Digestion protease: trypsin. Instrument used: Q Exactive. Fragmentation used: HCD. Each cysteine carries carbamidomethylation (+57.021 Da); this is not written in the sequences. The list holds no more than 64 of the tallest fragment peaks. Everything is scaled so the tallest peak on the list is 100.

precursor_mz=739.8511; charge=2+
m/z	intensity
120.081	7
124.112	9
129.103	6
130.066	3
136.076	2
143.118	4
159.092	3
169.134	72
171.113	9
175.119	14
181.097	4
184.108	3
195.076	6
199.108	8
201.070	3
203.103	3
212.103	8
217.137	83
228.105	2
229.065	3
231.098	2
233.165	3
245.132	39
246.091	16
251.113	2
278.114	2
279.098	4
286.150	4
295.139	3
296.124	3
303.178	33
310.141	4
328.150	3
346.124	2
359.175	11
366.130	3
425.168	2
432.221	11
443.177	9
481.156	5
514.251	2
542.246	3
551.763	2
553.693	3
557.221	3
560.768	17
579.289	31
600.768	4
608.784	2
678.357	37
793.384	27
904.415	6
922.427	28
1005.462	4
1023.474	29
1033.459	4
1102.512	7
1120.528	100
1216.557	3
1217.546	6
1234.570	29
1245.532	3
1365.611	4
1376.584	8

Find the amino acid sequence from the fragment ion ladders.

From precursor m/z 739.8511 and charge 2+, the neutral mass comes to 1477.688 Da.

y ladder, starting at 19.018 for water plus a proton, read from the C-terminus:
y1 175.119: +156.101 = R
y2 303.178: +128.059 = Q
y3 432.221: +129.043 = E
y4 579.289: +147.068 = F
y5 678.357: +99.068 = V
y6 793.384: +115.027 = D
y7 922.427: +129.043 = E
y8 1023.474: +101.047 = T
y9 1120.528: +97.054 = P
y10 1234.570: +114.042 = N
y11 1365.611: +131.041 = M
The gap from the last y ion to the whole peptide (MH+) is 113.08, which corresponds to L/I

Take a proton (1.007) as the start and read the b series from the N-terminus:
b2 245.132: +244.125 = a gap, perhaps F + P, or L/I + M
b3 359.175: +114.043 = N

With a calculated mass of 1477.687 Da, IMNPTEDVFEQR is the matched peptide. The steps do not tell L from I, so the letters chosen there are not shown by the ladders.

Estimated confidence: 0.99
Fragment matches: 120.081: imm(F) | 171.113: PT-CO internal | 175.119: y1 | 181.097: PT-H2O internal | 184.108: NP-CO internal | 199.108: PT internal | 203.103: TE-CO internal | 212.103: NP internal | 217.137: a2 | 231.098: TE internal | 245.132: b2 | 246.091: MN internal | 286.150: y2-NH3 | 303.178: y2 | 310.141: PTE-H2O internal | 328.150: PTE internal | 346.124: TED internal | 359.175: b3 | 432.221: y3 | 443.177: PTED internal | 542.246: PTEDV internal | 551.763: y9-H2O++ | 560.768: y9++ | 579.289: y4 | 608.784: y10-H2O++ | 678.357: y5 | 793.384: y6 | 904.415: y7-H2O | 922.427: y7 | 1005.462: y8-H2O | 1023.474: y8 | 1102.512: y9-H2O | 1120.528: y9 | 1216.557: y10-H2O | 1217.546: y10-NH3 | 1234.570: y10 | 1365.611: y11